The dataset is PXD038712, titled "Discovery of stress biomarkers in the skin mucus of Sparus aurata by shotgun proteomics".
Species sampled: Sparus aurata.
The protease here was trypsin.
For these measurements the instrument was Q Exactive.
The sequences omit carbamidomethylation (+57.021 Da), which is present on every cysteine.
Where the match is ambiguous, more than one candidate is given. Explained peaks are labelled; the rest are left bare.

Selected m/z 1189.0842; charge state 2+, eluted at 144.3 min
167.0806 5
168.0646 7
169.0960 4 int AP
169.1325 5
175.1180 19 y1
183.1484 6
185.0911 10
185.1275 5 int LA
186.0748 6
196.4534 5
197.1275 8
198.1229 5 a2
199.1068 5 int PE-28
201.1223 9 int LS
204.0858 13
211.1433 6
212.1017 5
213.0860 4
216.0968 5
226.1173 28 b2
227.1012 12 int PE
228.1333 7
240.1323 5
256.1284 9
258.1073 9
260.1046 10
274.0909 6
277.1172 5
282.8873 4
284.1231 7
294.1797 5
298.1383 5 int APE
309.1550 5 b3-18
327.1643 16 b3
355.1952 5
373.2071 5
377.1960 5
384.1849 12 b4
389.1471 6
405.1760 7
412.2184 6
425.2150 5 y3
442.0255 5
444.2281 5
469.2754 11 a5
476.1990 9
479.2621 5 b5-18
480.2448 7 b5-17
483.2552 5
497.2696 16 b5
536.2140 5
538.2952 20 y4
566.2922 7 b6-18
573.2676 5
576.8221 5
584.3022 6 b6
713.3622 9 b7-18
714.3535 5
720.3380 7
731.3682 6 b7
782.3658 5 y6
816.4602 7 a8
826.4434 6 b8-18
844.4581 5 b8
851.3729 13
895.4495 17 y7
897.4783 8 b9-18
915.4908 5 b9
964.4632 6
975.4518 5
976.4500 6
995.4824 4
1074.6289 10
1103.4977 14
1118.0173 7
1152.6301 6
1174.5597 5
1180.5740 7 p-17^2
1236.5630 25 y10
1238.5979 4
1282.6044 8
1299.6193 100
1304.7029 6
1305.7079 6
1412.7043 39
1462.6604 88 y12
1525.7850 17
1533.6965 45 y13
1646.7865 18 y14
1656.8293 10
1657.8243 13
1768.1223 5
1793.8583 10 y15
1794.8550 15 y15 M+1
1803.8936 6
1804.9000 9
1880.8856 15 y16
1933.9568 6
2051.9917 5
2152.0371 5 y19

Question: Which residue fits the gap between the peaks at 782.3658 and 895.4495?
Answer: Observed difference: 113.0837. Matching residue: leucine or isoleucine (L/I). Residue mass: 113.0841.

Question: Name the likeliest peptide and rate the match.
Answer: PQTGLSFLAPEPEDLEDLYSR 99%

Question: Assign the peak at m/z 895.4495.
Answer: You are looking at y7 at m/z 895.4495, which corresponds to the last 7 residues (LEDLYSR), charge 1+.

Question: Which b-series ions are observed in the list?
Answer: b2, b3, b4, b5, b6, b7, b8 and b9.

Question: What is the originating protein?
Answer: 26S proteasome regulatory subunit 6B (PSMC4, A0A671Y2M8), residues 22 to 42.

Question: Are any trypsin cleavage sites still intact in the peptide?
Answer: None.